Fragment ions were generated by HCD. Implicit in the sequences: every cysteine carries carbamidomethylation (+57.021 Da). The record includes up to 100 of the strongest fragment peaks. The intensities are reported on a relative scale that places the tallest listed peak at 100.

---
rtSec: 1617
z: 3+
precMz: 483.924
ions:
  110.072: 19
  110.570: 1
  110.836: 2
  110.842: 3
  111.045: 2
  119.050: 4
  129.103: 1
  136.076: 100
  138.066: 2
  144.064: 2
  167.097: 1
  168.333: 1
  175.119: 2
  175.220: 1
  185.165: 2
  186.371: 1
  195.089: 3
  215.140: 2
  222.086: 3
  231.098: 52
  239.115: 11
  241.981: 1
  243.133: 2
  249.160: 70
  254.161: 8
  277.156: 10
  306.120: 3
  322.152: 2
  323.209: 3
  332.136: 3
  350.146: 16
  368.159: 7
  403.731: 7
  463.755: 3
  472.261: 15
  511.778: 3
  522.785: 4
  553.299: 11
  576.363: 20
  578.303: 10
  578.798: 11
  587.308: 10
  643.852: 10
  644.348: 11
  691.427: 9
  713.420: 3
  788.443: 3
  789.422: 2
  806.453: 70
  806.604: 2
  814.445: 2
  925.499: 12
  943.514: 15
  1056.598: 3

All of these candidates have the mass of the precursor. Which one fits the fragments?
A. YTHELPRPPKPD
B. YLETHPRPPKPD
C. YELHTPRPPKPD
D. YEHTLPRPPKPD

Which one? B, YLETHPRPPKPD.

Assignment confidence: firm
Fragment matches:
110.072,imm H
136.076,imm Y
215.140,int LE-CO
231.098,y2+
239.115,int TH
243.133,int LE
249.160,a2+
254.161,int PR
277.156,b2+
323.209,int PPK
350.146,int ETH-H2O
368.159,int ETH
403.731,y7++
472.261,y8++
522.785,y9++
553.299,y5+
576.363,int PRPPK
578.303,y10-H2O++
578.798,y10-NH3++
587.308,y10++
643.852,y11++
644.348,y11++ isotope
788.443,y7-H2O+
789.422,y7-NH3+
806.453,y7+
925.499,y8-H2O+
943.514,y8+